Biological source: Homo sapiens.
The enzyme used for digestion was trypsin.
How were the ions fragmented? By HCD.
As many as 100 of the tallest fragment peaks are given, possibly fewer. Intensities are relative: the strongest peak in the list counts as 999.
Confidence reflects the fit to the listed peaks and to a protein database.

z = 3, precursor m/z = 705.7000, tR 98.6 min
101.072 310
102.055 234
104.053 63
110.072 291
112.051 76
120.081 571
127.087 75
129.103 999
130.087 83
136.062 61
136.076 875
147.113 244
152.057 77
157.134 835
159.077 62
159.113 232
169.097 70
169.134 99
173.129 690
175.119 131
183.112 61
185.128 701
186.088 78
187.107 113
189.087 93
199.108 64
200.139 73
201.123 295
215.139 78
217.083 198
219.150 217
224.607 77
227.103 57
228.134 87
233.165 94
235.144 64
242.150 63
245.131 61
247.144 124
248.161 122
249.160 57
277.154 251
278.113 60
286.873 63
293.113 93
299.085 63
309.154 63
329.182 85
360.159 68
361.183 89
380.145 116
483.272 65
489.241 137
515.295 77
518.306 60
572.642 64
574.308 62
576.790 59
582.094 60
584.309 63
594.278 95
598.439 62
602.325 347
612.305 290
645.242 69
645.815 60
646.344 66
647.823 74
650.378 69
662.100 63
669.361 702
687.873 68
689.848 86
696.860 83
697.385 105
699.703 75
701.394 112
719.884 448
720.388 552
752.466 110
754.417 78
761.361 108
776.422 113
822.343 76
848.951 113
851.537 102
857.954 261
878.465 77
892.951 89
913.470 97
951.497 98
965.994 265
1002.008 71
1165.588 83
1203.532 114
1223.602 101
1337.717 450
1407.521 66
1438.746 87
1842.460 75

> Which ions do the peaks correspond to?
129.103 → y1-18
136.076 → immonium Y
157.134 → a2
669.361 → y11(2+)
185.128 → b2
120.081 → immonium F
720.388 → y12(2+) 13C
1337.717 → y11
719.884 → y12(2+)
965.994 → y16(2+)
857.954 → y14(2+)
147.113 → y1
102.055 → immonium E
248.161 → y2
380.145 → int(SEY)
848.951 → y14-18(2+)
776.422 → y13(2+)
752.466 → y6
851.537 → y7
913.470 → y15-18(2+)
130.087 → y1-17
699.703 → prec-18(3+)
360.159 → int(EMV)
104.053 → immonium M

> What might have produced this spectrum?
LASEYLTPEEMVTFKKTK
Confidence: probable

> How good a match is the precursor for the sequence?
The mass error is -8.9 ppm, as the calculated m/z is 705.7063.

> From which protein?
U4/U6.U5 tri-snRNP-associated protein 1 (SART1, O43290), residues 386 to 403.

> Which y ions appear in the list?
y1, y2, y6, y7, y11, y12, y13, y14 and y16.

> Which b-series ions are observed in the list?
b2.